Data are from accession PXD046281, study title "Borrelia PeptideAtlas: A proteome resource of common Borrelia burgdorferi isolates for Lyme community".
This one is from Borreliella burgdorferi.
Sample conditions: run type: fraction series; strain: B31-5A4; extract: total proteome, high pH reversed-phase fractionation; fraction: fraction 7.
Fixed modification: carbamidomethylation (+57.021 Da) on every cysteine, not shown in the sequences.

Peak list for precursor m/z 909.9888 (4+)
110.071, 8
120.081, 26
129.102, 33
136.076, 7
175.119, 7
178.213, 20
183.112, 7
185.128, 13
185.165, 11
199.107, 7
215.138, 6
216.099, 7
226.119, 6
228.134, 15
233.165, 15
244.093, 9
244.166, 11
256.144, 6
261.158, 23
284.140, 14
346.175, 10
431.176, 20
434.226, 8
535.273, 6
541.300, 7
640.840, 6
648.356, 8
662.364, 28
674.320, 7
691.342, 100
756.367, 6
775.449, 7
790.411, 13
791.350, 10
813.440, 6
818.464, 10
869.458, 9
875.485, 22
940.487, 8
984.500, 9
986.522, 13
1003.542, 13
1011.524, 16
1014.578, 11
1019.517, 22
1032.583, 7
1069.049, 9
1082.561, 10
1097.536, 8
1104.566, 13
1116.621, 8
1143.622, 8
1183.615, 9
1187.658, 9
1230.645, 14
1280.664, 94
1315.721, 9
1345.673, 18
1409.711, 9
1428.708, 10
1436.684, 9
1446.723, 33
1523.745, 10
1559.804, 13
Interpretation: no reliable match
Observed mass: 3635.926 Da